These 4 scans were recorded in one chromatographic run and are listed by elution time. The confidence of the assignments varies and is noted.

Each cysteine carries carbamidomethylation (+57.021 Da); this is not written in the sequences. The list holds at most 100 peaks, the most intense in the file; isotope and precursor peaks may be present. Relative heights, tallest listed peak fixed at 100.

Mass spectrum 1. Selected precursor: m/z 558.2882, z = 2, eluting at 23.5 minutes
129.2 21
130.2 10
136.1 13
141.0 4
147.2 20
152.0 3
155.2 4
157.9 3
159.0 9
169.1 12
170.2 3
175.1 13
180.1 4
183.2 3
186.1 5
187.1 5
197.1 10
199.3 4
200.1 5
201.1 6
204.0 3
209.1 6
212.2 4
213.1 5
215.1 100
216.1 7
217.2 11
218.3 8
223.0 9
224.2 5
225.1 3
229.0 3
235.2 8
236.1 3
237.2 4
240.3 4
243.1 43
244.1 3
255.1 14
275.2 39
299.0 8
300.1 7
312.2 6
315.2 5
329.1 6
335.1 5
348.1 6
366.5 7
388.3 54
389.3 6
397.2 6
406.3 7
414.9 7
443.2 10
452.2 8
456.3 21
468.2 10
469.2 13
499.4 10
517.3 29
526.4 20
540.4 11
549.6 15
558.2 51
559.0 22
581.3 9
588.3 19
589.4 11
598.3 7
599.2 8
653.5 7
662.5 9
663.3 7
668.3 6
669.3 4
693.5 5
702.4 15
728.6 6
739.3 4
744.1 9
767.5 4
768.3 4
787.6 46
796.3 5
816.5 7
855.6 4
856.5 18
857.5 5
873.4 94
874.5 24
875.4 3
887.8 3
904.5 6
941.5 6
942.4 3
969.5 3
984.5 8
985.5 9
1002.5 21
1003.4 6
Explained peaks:
y1: 175.1
y2: 312.2
y3: 468.2
y5: 668.3
b7: 941.5
b7 13C: 942.4
y7: 984.5
Proposed sequence: MRCVTRHR (speculative, 30%)

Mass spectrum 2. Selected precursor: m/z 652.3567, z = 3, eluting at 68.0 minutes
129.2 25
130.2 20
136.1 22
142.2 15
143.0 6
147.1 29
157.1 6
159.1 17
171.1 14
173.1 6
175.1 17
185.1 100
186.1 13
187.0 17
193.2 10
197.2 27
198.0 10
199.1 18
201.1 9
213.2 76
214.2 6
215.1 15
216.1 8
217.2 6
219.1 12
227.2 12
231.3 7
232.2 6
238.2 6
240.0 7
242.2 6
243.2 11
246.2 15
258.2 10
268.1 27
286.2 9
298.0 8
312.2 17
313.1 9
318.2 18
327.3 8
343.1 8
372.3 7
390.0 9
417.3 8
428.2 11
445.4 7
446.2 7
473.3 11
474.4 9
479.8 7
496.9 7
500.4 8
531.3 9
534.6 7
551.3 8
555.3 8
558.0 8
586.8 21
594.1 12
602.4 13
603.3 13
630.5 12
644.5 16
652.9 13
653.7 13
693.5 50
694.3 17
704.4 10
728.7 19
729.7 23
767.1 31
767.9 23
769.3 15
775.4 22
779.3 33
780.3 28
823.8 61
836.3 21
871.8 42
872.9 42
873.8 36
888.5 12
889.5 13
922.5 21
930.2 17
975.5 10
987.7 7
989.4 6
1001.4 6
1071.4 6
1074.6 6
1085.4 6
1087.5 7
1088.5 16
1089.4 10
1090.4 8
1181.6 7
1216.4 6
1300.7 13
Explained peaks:
y1-H2O: 157.1
y1: 175.1
b2-H2O: 197.2
b2: 215.1
a3: 258.2
b3-H2O: 268.1
b3: 286.2
y4: 473.3
b11-H2O²⁺: 496.9
b5: 500.4
y5: 602.4
y12²⁺: 644.5
y14²⁺: 728.7
y15²⁺: 779.3
y10: 1087.5
Proposed sequence: ITALTAPLSAADIDEAARR (good, 90%)
Chemical formula: C83H143N25O29
Mass error: -0.0 ppm
Cleavages seen: 9 of 18

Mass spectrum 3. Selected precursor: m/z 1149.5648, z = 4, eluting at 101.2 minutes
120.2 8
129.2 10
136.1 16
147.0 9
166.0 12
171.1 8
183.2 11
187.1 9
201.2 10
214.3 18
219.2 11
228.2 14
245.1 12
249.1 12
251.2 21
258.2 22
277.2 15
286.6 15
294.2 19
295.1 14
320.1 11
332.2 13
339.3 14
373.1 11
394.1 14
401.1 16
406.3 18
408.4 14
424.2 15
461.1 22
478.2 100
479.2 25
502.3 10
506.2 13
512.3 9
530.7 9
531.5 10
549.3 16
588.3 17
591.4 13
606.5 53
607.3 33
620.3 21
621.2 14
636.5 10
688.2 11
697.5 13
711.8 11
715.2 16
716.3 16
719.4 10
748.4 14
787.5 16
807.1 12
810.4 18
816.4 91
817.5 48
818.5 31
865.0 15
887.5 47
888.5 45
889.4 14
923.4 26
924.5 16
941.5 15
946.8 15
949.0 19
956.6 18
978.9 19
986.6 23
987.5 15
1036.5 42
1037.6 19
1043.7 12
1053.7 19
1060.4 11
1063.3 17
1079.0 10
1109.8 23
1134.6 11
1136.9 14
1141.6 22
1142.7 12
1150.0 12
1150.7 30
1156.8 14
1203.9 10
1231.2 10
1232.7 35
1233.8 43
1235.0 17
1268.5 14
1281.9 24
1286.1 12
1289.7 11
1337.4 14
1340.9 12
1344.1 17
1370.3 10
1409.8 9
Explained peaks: nothing assigned
Proposed sequence: no peptide assigned

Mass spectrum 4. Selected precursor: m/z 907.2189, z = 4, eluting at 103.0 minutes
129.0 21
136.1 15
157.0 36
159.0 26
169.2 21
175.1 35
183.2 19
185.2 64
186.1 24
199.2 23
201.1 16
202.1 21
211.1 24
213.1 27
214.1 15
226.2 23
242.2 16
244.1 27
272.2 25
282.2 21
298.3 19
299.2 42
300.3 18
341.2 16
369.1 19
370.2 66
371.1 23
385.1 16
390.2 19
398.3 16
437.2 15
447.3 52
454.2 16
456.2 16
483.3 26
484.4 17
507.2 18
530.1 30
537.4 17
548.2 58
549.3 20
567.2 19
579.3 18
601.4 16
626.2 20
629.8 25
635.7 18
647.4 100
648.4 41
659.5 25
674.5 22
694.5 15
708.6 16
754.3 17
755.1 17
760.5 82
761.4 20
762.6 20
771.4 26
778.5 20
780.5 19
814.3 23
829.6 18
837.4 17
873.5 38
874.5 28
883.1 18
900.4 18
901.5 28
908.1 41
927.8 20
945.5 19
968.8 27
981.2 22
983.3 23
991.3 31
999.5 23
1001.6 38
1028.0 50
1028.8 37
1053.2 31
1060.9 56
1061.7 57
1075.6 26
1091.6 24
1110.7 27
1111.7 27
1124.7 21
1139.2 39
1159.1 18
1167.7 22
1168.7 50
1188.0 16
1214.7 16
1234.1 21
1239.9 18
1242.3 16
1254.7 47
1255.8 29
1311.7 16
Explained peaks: nothing assigned
Proposed sequence: no confident match

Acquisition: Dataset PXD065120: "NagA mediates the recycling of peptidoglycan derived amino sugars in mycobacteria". The sample comes from Mycolicibacterium smegmatis. Sample details: material: whole cells; medium: Middlebrook 7H9; time: mid-exponential phase (OD600 0.8); genotype: nagA deletion mutant. Cleaved with trypsin. The instrument was Orbitrap Fusion. Fragments were measured at unit resolution, so match them within 0.5 m/z.